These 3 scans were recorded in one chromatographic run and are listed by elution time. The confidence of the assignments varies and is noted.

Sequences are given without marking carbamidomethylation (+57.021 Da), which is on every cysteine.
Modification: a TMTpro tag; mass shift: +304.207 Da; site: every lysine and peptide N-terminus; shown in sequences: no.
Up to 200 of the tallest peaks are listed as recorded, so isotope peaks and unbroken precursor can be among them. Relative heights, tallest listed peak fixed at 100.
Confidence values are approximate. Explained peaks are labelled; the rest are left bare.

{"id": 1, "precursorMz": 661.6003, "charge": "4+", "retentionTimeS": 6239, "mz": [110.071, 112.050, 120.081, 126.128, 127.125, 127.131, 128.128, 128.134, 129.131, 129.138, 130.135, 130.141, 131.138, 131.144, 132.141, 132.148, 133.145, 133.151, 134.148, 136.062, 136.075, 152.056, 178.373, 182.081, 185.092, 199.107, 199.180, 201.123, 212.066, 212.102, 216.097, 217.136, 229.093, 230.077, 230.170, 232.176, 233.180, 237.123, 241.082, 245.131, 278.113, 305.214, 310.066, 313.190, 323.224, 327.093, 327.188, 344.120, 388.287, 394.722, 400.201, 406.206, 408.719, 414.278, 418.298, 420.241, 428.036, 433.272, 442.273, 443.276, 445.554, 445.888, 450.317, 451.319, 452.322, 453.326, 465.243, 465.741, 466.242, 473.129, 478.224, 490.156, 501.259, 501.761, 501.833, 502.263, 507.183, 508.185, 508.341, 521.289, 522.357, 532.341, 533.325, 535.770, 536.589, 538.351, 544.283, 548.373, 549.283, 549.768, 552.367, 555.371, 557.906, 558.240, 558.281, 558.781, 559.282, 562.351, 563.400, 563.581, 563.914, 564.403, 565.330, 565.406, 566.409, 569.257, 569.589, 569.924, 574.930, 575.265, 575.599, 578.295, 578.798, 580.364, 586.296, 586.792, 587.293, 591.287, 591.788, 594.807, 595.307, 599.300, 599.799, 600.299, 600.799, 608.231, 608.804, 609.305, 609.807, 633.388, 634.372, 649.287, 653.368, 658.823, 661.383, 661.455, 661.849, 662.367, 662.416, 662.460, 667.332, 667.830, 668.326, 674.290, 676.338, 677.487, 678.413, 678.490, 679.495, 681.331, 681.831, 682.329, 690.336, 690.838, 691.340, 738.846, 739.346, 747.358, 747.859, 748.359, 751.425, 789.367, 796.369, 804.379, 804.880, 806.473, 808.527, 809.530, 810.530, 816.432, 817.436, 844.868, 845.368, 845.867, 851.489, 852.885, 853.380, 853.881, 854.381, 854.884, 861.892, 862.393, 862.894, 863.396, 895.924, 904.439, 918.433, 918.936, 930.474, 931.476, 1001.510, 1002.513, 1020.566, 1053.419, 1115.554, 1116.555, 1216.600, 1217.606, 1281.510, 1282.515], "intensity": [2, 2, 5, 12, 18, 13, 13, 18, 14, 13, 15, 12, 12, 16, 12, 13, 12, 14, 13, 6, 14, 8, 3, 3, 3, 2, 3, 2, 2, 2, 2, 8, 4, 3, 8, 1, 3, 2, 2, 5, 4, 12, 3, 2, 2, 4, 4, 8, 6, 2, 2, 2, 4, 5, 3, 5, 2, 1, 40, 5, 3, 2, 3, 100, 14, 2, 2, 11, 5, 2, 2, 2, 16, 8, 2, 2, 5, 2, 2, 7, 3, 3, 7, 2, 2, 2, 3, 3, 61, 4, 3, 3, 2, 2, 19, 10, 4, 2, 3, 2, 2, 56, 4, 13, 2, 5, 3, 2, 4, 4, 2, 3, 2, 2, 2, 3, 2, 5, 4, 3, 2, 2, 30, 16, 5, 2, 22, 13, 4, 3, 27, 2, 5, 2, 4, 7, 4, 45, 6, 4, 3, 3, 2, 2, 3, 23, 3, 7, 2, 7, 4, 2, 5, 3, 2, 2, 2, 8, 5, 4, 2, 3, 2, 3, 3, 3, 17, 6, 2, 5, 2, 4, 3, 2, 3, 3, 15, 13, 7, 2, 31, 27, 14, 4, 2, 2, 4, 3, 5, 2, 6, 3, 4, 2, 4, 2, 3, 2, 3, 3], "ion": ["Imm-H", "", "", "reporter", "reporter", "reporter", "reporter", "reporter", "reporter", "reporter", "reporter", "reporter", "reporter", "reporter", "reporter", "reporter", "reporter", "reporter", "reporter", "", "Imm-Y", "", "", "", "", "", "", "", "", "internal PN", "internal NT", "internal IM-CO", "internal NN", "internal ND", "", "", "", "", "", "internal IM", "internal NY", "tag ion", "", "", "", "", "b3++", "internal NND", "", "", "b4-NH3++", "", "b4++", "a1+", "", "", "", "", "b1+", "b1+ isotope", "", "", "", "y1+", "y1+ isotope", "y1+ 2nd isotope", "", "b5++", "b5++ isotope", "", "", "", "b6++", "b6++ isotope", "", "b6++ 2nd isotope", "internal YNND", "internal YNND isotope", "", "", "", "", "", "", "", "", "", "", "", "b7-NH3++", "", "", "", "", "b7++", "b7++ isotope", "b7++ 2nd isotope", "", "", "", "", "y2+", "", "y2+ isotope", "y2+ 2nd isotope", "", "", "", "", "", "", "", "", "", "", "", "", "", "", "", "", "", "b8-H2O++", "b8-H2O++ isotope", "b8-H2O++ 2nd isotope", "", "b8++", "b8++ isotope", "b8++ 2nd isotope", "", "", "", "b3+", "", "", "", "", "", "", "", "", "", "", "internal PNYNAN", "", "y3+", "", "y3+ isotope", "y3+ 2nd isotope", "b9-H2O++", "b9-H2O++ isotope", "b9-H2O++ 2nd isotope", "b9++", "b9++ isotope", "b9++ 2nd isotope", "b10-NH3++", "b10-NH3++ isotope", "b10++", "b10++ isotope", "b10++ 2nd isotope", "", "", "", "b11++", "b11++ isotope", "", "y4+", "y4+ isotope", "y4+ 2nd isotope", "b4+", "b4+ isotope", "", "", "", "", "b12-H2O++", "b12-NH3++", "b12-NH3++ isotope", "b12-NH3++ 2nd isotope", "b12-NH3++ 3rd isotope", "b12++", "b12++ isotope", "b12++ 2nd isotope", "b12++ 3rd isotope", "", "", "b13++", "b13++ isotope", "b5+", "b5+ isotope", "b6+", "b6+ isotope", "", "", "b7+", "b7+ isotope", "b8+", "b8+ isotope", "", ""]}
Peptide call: HPNYNANTYNNDIMLIK 99%
Precursor mass error: -1.9 ppm; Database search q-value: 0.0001; Stretches of unproven order: P2-N3

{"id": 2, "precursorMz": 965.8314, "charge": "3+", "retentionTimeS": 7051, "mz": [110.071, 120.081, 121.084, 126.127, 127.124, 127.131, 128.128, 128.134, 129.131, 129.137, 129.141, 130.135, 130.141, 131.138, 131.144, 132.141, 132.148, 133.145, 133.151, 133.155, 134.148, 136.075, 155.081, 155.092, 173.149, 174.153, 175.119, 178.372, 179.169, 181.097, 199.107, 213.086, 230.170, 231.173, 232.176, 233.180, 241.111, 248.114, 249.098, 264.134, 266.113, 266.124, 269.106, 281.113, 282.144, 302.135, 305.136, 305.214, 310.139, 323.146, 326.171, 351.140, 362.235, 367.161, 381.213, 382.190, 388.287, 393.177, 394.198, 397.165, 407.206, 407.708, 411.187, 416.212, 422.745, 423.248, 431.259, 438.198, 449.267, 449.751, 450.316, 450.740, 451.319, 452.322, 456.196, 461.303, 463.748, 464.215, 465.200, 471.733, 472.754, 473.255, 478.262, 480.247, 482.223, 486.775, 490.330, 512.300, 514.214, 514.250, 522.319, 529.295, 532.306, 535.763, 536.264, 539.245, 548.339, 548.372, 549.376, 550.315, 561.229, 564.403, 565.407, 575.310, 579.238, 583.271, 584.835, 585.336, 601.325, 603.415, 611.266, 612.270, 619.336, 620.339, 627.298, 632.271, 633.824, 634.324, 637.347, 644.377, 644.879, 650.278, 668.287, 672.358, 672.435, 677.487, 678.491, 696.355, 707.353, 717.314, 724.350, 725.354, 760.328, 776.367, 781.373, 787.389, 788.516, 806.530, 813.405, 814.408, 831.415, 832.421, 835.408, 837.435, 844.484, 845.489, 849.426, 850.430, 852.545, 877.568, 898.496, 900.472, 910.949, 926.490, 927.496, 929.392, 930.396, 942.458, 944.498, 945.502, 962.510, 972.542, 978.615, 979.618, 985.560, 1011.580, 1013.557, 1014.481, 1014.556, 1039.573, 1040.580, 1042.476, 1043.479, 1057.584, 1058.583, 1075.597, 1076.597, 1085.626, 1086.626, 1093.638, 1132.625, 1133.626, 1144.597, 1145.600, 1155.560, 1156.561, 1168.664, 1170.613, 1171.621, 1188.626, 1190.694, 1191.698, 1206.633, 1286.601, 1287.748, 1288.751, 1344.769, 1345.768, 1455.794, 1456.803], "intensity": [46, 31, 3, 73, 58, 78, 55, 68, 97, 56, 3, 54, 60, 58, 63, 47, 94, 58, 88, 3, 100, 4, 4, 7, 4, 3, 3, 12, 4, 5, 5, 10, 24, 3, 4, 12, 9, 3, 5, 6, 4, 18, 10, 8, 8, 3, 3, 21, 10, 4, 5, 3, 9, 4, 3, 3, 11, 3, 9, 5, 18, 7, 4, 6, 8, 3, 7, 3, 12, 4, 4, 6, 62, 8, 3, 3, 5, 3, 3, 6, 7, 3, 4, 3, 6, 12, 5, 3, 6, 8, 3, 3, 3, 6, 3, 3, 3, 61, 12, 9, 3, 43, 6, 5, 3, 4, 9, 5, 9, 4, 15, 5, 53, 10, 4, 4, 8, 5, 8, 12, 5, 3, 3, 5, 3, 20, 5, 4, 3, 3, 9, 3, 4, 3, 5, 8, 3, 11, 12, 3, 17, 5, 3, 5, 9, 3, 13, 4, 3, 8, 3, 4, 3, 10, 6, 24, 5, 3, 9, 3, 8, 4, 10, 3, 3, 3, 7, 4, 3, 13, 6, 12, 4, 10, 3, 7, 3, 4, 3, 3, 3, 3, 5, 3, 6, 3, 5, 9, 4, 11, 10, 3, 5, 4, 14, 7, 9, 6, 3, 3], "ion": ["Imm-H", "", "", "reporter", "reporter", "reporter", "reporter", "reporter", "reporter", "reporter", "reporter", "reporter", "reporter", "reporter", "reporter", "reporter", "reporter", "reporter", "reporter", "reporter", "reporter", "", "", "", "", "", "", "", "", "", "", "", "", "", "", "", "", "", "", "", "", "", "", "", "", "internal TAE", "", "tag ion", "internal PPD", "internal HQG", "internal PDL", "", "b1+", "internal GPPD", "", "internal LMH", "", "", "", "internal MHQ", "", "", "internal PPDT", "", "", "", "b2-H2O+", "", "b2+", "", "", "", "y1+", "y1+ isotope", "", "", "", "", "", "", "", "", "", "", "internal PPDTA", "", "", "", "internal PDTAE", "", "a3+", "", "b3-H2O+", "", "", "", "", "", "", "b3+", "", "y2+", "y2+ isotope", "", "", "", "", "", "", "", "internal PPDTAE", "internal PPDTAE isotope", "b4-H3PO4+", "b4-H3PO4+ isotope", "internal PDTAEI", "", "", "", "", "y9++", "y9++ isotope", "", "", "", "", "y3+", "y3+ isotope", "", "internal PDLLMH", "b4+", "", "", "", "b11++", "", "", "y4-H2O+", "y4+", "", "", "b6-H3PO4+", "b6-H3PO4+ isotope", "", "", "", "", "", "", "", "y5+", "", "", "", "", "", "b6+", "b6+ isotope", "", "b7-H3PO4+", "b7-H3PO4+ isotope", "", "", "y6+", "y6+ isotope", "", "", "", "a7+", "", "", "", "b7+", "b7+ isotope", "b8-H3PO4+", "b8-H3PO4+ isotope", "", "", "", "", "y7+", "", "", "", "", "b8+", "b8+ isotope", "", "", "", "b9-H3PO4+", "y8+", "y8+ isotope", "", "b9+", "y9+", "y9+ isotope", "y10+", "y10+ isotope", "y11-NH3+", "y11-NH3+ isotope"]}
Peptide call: GSTS[+79.9663]PDLLMHQGPPDTAEIIK 98%
Precursor mass error: -0.8 ppm; Stretches of unproven order: P5-D6, H10-Q11

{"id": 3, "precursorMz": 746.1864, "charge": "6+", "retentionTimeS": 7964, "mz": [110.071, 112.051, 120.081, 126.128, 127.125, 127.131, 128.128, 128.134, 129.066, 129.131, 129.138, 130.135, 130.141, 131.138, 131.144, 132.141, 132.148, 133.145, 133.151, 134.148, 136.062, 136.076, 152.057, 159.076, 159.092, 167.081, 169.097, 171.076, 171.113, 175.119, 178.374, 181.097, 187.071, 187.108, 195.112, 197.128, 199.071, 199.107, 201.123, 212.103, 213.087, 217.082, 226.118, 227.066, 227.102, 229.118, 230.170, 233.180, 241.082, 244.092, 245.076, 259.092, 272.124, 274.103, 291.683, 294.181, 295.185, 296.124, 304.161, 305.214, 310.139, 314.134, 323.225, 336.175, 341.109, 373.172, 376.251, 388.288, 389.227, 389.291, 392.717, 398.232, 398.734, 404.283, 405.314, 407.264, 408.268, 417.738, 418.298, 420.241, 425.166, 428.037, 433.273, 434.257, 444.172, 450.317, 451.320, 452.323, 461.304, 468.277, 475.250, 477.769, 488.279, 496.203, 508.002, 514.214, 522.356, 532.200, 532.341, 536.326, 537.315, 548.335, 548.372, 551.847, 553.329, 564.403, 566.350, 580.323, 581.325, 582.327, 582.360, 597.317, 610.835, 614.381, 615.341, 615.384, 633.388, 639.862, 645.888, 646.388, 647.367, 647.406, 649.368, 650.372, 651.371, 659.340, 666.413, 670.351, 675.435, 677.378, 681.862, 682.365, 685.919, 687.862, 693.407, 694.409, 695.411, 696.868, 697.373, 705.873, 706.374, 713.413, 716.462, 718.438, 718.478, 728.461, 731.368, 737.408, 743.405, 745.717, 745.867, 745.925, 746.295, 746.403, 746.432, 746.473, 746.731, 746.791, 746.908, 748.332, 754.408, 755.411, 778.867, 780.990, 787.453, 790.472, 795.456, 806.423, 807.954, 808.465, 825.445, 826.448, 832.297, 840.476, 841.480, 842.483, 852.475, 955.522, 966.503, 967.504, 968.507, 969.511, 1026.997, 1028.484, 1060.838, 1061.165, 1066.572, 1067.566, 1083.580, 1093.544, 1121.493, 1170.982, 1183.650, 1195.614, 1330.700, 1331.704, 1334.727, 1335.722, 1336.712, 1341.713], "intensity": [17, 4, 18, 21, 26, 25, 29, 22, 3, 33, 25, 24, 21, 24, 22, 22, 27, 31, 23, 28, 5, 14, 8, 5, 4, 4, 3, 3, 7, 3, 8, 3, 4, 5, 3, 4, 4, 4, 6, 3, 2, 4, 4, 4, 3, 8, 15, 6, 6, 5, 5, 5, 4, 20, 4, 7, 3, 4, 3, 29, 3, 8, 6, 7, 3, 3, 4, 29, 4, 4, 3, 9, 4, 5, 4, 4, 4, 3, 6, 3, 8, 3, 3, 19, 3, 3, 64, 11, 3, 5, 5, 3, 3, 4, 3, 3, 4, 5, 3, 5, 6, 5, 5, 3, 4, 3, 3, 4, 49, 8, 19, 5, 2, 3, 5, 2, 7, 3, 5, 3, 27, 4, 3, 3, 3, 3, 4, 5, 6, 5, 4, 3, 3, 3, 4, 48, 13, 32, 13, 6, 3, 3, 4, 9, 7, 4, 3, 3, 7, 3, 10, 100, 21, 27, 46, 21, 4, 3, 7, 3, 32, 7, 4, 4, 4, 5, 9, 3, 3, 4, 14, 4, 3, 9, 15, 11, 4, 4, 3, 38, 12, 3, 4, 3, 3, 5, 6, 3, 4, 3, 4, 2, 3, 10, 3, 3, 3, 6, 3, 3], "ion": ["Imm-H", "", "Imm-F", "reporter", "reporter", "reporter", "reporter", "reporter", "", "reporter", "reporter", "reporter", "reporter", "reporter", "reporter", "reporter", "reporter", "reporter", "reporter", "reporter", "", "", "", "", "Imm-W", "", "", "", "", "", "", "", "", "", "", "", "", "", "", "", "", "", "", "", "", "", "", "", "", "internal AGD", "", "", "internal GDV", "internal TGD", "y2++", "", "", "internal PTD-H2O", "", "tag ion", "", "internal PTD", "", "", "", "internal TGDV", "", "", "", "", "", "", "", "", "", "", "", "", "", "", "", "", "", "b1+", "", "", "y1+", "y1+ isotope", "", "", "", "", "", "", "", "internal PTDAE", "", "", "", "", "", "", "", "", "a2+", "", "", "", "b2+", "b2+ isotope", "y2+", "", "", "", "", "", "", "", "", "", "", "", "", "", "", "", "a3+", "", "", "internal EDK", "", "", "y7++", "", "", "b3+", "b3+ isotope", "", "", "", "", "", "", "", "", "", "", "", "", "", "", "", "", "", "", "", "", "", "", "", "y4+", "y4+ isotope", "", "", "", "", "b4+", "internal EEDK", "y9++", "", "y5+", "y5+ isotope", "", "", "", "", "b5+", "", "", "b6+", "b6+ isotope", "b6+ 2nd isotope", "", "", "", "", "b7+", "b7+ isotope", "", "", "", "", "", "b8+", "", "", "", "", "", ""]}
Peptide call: EFITGDVEPTDAESAWHS[+79.9663]ENEEEDKLAGDMK 40%; alternatively EFITGDVEPTDAES[+79.9663]AWHSENEEEDKLAGDMK 35%; alternatively EFITGDVEPT[+79.9663]DAESAWHSENEEEDKLAGDMK 15%
Too few site-determining ions to place the modification firmly.

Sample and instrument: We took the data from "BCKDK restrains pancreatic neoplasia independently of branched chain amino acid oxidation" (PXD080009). The sample originates from Mus musculus. Recorded for this sample: material: pancreas tissue; extract: phosphopeptide enrichment (Fe-NTA). Digestion of the proteins employed trypsin. Instrument: Orbitrap Fusion Lumos, HCD.